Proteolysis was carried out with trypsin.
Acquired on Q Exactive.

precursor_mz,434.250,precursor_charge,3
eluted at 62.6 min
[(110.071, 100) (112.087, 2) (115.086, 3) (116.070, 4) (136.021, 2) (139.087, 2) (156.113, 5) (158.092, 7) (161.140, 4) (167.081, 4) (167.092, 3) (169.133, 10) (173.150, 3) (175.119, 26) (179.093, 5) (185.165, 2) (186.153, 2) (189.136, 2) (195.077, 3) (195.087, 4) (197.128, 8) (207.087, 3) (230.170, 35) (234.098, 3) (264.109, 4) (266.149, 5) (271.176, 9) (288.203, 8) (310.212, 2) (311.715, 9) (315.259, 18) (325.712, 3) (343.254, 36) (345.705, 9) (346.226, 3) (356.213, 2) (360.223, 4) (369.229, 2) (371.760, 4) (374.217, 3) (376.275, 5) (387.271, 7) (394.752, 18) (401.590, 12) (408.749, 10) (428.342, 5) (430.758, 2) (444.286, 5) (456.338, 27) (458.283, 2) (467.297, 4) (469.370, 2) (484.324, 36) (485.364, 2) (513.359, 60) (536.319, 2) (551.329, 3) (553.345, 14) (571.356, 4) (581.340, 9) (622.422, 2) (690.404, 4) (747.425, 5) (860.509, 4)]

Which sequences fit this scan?
[+229.1629]-LLGHS[+79.9663]PVLR - 99%

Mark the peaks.
H immonium = 110.071 | R-NH3 immonium = 112.087 | y1-NH3 = 158.092 | internal-GH-CO = 167.092 | internal-PV-CO = 169.133 | y1 = 175.119 | internal-GH = 195.087 | internal-PV = 197.128 | tag ion = 230.170 | y2-NH3 = 271.176 | y2 = 288.203 | internal-PVL = 310.212 | a1 = 315.259 | b4++ = 325.712 | b1 = 343.254 | y6-H3PO4++ = 345.705 | b5-H3PO4++ = 360.223 | y7-H3PO4++ = 374.217 | y3 = 387.271 | precursor-H3PO4+++ = 401.590 | b6-H3PO4++ = 408.749 | a2 = 428.342 | y8-H3PO4++ = 430.758 | b2 = 456.338 | b7-H3PO4++ = 458.283 | y4-NH3 = 467.297 | y4 = 484.324 | a3 = 485.364 | b3 = 513.359 | y5-H3PO4 = 553.345 | y6-H3PO4 = 690.404 | y7-H3PO4 = 747.425 | y8-H3PO4 = 860.509

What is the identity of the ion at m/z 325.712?
The peak at m/z 325.712 belongs to b4++, i.e. the first 4 residues (LLGH), charge 2+.

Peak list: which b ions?
b1, b2, b3 and b4.

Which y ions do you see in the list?
y1, y2, y3 and y4.

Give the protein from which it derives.
M-phase inducer phosphatase 2 (CDC25B, P30305), residues 156 to 164.